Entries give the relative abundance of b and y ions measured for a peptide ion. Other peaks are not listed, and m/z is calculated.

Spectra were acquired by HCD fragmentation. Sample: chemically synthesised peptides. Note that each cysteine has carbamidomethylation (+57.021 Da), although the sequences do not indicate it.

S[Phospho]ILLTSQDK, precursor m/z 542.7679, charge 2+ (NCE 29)
#1 (147.113, 5.0) = y1
#2 (262.140, 5.0) = y2
#3 (281.090, 17.0) = b2
#4 (390.198, 4.0) = y3
#5 (394.174, 15.0) = b3
#6 (402.727, 6.0) = y7++
#7 (477.230, 22.0) = y4
#8 (578.278, 76.0) = y5
#9 (691.362, 100.0) = y6
#10 (804.446, 66.0) = y7
#11 (917.530, 2.0) = y8

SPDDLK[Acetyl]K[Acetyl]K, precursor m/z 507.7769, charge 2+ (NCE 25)
#1 (147.113, 27.0) = y1
#2 (185.092, 21.0) = b2
#3 (300.119, 12.0) = b3
#4 (317.218, 18.0) = y2
#5 (415.146, 9.0) = b4
#6 (415.735, 9.0) = y6++
#7 (464.261, 100.0) = y7++
#8 (487.324, 29.0) = y3
#9 (528.230, 3.0) = b5
#10 (600.408, 14.0) = y4
#11 (715.435, 23.0) = y5
#12 (830.462, 56.0) = y6
#13 (868.441, 15.0) = b7

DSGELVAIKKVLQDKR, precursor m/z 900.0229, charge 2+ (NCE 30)
#1 (175.119, 25.5) = y1
#2 (203.066, 2.1) = b2
#3 (260.088, 2.1) = b3
#4 (303.214, 100.0) = y2
#5 (389.130, 31.9) = b4
#6 (418.241, 4.3) = y3
#7 (502.214, 29.8) = b5
#8 (507.825, 4.3) = y8++
#9 (546.299, 8.5) = y4
#10 (564.367, 2.1) = y9++
#11 (599.885, 17.0) = y10++
#12 (601.283, 17.0) = b6
#13 (649.419, 12.8) = y11++
#14 (659.383, 12.8) = y5
#15 (672.320, 23.4) = b7
#16 (705.961, 14.9) = y12++
#17 (758.452, 21.3) = y6
#18 (785.404, 8.5) = b8
#19 (798.993, 6.4) = y14++
#20 (842.509, 29.8) = y15++
#21 (886.547, 42.6) = y7
#22 (1014.642, 48.9) = y8
#23 (1041.594, 8.5) = b10
#24 (1127.726, 31.9) = y9
#25 (1140.662, 8.5) = b11
#26 (1198.763, 51.1) = y10
#27 (1253.746, 4.3) = b12
#28 (1297.831, 19.2) = y11
#29 (1381.805, 4.3) = b13
#30 (1410.916, 4.3) = y12
#31 (1496.832, 27.7) = b14
#32 (1624.927, 4.3) = b15

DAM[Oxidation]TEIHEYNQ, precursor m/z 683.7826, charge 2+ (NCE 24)
#1 (147.076, 100.0) = y1
#2 (187.071, 17.0) = b2
#3 (261.119, 83.0) = y2
#4 (334.107, 57.0) = b3
#5 (424.183, 9.0) = y3
#6 (435.154, 18.0) = b4
#7 (472.195, 2.0) = b8++
#8 (553.225, 5.0) = y4
#9 (553.727, 7.0) = b9++
#10 (564.197, 20.0) = b5
#11 (590.751, 37.0) = y9++
#12 (610.748, 29.0) = b10++
#13 (626.269, 5.0) = y10++
#14 (677.281, 11.0) = b6
#15 (690.284, 34.0) = y5
#16 (803.368, 37.0) = y6
#17 (814.340, 11.0) = b7
#18 (932.411, 25.0) = y7
#19 (943.383, 21.0) = b8
#20 (1033.458, 60.0) = y8
#21 (1106.446, 66.0) = b9
#22 (1180.494, 6.0) = y9
#23 (1220.489, 56.0) = b10

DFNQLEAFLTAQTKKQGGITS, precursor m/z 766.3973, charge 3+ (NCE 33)
#1 (106.050, 4.0) = y1
#2 (207.098, 23.0) = y2
#3 (263.103, 61.0) = b2
#4 (377.146, 32.0) = b3
#5 (505.204, 35.0) = b4
#6 (559.812, 9.0) = y11++
#7 (562.283, 11.0) = y6
#8 (610.336, 23.0) = y12++
#9 (618.288, 15.0) = b5
#10 (666.878, 25.0) = y13++
#11 (690.378, 20.0) = y7
#12 (740.412, 39.0) = y14++
#13 (775.930, 59.0) = y15++
#14 (818.473, 14.0) = y8
#15 (840.452, 100.0) = y16++
#16 (896.994, 73.0) = y17++
#17 (919.521, 20.0) = y9
#18 (961.023, 17.0) = y18++
#19 (1018.045, 24.0) = y19++
#20 (1047.579, 13.0) = y10
#21 (1096.571, 5.0) = b20++
#22 (1118.616, 22.0) = y11
#23 (1219.664, 22.0) = y12
#24 (1332.748, 5.0) = y13

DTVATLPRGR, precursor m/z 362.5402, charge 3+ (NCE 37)
#1 (175.119, 54.5) = y1
#2 (217.082, 15.1) = b2
#3 (232.140, 15.1) = y2
#4 (243.151, 20.2) = y4++
#5 (350.217, 32.3) = y6++
#6 (385.735, 100.0) = y7++
#7 (435.269, 36.4) = y8++
#8 (485.294, 28.3) = y4
#9 (598.378, 5.1) = y5
#10 (699.426, 7.1) = y6
#11 (770.463, 8.1) = y7

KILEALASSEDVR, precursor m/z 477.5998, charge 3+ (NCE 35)
#1 (175.119, 20.0) = y1
#2 (242.186, 2.0) = b2
#3 (274.187, 100.0) = y2
#4 (303.148, 3.0) = y5++
#5 (346.664, 3.0) = y6++
#6 (355.270, 4.0) = b3
#7 (389.214, 22.0) = y3
#8 (484.313, 7.0) = b4
#9 (518.257, 23.0) = y4
#10 (555.350, 57.0) = b5
#11 (605.289, 39.0) = y5
#12 (668.434, 32.0) = b6
#13 (692.321, 60.0) = y6
#14 (739.471, 8.0) = b7
#15 (763.358, 32.0) = y7
#16 (876.442, 1.0) = y8

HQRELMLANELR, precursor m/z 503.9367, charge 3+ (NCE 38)
#1 (175.119, 50.0) = y1
#2 (211.617, 8.0) = b3++
#3 (266.125, 7.0) = b2
#4 (276.138, 51.0) = b4++
#5 (288.203, 79.0) = y2
#6 (301.666, 1.0) = y5++
#7 (332.680, 73.0) = b5++
#8 (398.200, 55.0) = b6++
#9 (417.246, 12.0) = y3
#10 (422.226, 5.0) = b3
#11 (454.742, 21.0) = b7++
#12 (490.261, 12.0) = b8++
#13 (531.289, 47.0) = y4
#14 (547.282, 9.0) = b9++
#15 (551.268, 15.0) = b4
#16 (602.326, 100.0) = y5
#17 (611.803, 3.0) = b10++
#18 (622.843, 13.0) = y10++
#19 (664.353, 36.0) = b5
#20 (686.872, 44.0) = y11++
#21 (715.410, 53.0) = y6
#22 (795.393, 37.0) = b6
#23 (846.450, 17.0) = y7
#24 (908.477, 6.0) = b7
#25 (959.534, 5.0) = y8
#26 (979.514, 3.0) = b8
#27 (1088.577, 4.0) = y9
#28 (1093.557, 2.0) = b9

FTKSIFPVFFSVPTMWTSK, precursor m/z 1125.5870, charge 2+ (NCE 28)
#1 (234.145, 5.4) = y2
#2 (335.193, 16.2) = y3
#3 (377.218, 13.5) = b3
#4 (464.250, 27.0) = b4
#5 (521.272, 21.6) = y4
#6 (577.334, 54.1) = b5
#7 (651.350, 2.7) = b11++
#8 (652.312, 2.7) = y5
#9 (724.403, 83.8) = b6
#10 (753.360, 2.7) = y6
#11 (837.423, 5.4) = y14++
#12 (850.413, 100.0) = y7
#13 (920.524, 13.5) = b8
#14 (949.481, 13.5) = y8
#15 (1001.529, 18.9) = y17++
#16 (1036.513, 24.3) = y9
#17 (1067.592, 5.4) = b9
#18 (1183.582, 16.2) = y10
#19 (1214.661, 5.4) = b10
#20 (1330.650, 16.2) = y11
#21 (1400.761, 10.8) = b12
#22 (1526.771, 94.6) = y13
#23 (1673.840, 24.3) = y14

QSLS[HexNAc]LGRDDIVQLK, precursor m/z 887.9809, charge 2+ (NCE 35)
#1 (147.113, 69.0) = y1
#2 (216.098, 28.0) = b2
#3 (260.197, 100.0) = y2
#4 (329.182, 17.0) = b3
#5 (388.255, 43.0) = y3
#6 (487.324, 31.0) = y4
#7 (600.408, 25.0) = y5
#8 (715.435, 8.0) = y6
#9 (830.462, 5.0) = y7
#10 (986.563, 3.0) = y8
#11 (1043.584, 28.0) = y9
#12 (1060.527, 7.0) = b8
#13 (1175.554, 49.0) = b9
#14 (1288.638, 13.0) = b10
#15 (1387.706, 15.0) = b11
#16 (1446.780, 8.0) = y11
#17 (1515.765, 13.0) = b12
#18 (1559.864, 2.0) = y12
#19 (1628.849, 2.0) = b13

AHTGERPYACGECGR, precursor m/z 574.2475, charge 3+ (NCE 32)
#1 (175.119, 1.0) = y1
#2 (209.103, 44.0) = b2
#3 (310.151, 5.0) = b3
#4 (369.637, 1.0) = y6++
#5 (392.171, 4.0) = y3
#6 (578.235, 3.0) = y5
#7 (613.264, 4.0) = y10++
#8 (677.785, 1.0) = y11++
#9 (706.296, 29.0) = y12++
#10 (738.266, 3.0) = y6
#11 (756.820, 100.0) = y13++
#12 (809.303, 2.0) = y7
#13 (825.349, 2.0) = y14++
#14 (1069.419, 7.0) = y9

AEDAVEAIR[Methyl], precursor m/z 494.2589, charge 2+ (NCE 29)
#1 (189.135, 13.0) = y1
#2 (201.087, 48.0) = b2
#3 (301.187, 3.0) = y5++
#4 (302.219, 5.0) = y2
#5 (316.114, 39.0) = b3
#6 (373.256, 20.0) = y3
#7 (387.151, 16.0) = b4
#8 (486.219, 5.0) = b5
#9 (502.298, 70.0) = y4
#10 (601.367, 51.0) = y5
#11 (672.404, 32.0) = y6
#12 (787.431, 100.0) = y7
#13 (916.473, 2.0) = y8

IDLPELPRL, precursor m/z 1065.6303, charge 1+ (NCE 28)
#1 (385.256, 2.0) = y3
#2 (498.340, 7.0) = y4
#3 (568.298, 2.0) = b5
#4 (681.382, 2.0) = b6
#5 (724.435, 6.0) = y6
#6 (837.519, 100.0) = y7
#7 (934.536, 1.0) = b8
#8 (952.546, 11.0) = y8